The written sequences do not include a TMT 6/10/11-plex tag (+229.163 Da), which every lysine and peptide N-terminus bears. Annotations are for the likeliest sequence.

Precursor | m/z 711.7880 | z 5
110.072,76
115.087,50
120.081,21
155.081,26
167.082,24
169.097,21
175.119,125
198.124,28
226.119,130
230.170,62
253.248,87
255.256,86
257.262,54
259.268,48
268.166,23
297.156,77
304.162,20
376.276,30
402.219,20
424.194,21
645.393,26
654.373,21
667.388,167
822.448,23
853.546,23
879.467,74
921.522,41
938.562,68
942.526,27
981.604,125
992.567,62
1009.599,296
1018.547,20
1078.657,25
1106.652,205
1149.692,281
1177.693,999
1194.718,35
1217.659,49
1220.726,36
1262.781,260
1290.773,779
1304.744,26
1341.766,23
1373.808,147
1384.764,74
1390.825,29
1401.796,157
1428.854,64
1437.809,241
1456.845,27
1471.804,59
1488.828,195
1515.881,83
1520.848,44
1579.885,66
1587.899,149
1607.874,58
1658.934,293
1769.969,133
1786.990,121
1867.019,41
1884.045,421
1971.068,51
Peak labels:
y1	175.119
y2	304.162
y5	667.388
y7	879.467
y11	1304.744
y12	1401.796
y13	1488.828
y14	1587.899
y15	1658.934
y16	1786.990
y17	1884.045
y17^2	942.526
y18	1971.068
b2	402.219
b7	938.562
b8	1009.599
b9	1106.652
b10	1177.693
b11	1290.773
b12	1437.809
y3-NH3	424.194
y8-NH3	1018.547
y12-NH3	1384.764
y13-NH3	1471.804
y16-NH3	1769.969
y17-NH3	1867.019
b4-NH3	654.373
b8-NH3	992.567
b12-CH4SO	1373.808
b13-CH4SO	1520.848
b14-CH4SO	1607.874
a8	981.604
a9	1078.657
a10	1149.692
a11	1262.781
internal PG	155.081
internal AP	169.097
internal PQ-CO	198.124
internal PQ	226.119
internal PLG	268.166
internal PQA	297.156
immonium H	110.072
cleaved tag	230.170
Match: GDRLPLGAPALM[Oxidation]M[Oxidation]SPQAVSPGLVRPDLLHER
Assignment confidence: high
Modified residues: oxidation on M12 and oxidation on M13
Molecular formula: C152[13C]4H261N44[15N]O45S2
Theoretical neutral mass: 3553.9064 Da
Precursor error: -0.8 ppm
Cleavages seen: 19 of 30
Protein match: Oil body-associated protein 2A (KIW84_015179, A0A9D5BQ22)
Taxon: Pisum sativum
Residues the ladder does not order: G1-D2, R3-G7, G21-R24, P25-D26, L27-H29

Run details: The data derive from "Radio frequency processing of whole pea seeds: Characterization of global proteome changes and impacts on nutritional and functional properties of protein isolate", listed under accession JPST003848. Sample source (organism): Lathyrus oleraceus subsp. oleraceus. Yellow pea seeds were treated with radio frequency processing and the protein isolate was analysed by TMT-labelled global proteomics. Runs are fractions of two TMT plexes; the mixed conditions are labelled within each run. Sample conditions: material: seed protein isolate. Digestion was done with trypsin. These spectra were measured on Q Exactive.